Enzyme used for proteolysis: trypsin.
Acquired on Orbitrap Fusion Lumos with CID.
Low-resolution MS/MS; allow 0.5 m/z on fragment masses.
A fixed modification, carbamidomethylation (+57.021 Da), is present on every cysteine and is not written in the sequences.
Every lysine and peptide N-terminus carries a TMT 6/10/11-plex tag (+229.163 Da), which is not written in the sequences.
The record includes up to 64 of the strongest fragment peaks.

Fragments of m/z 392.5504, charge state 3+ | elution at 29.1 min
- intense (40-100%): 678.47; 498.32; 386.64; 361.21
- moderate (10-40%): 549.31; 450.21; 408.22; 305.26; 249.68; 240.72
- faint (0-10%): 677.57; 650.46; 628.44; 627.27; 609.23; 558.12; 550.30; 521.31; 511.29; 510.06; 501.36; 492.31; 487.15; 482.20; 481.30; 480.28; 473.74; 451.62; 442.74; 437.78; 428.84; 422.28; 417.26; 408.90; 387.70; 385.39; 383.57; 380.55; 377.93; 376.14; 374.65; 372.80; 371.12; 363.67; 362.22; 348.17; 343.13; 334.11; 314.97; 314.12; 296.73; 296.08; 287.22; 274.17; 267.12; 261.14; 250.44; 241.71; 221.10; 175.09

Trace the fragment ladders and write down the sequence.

A neutral mass of 1174.629 Da follows from the precursor at m/z 392.5504 with charge 3+.

y series, C-terminal end first, starting from the mass of water plus a proton (19.018):
y1 175.09: +156.07 = R
y2 274.17: +99.08 = V
y3 361.21: +87.04 = S
y4 498.32: +137.11 = H
y5 627.27: +128.95 = E
End of the y ladder to MH+: 548.37 = a gap that may be R + Y, after taking off the terminal +229.16 (this step gives no order)

With a proton (1.007) as the starting point, the b ladder from the N-terminus reads:
b2 450.21: +449.20 = a gap that may be G + Y, after taking off the terminal +229.16 (this step gives no order)
b3 549.31: +99.10 = V
b4 678.47: +129.16 = E

That gives {449.20}VEHSVR; these steps do not settle the rest.

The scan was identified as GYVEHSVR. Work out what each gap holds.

- (+229.16)-GY: calculated 449.248, observed 449.20
Its calculated mass is 1174.630 Da, and the precursor gives 1174.629.

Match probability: 99%
Peak labels:
y1	175.09
y2	274.17
y3	361.21
y4	498.32
y4++	249.68
y5	627.27
y5++	314.12
b2	450.21
b3	549.31
b4	678.47
b5++	408.22
b6++	451.62
b7++	501.36
y4-H2O	480.28
y4-H2O++	240.72
y5-H2O++	305.26
b6-H2O++	442.74
a3	521.31
precursor-H2O+++	386.64
y3 isotope	362.22
y4-H2O isotope	481.30
b3 isotope	550.30
y5 isotope	628.44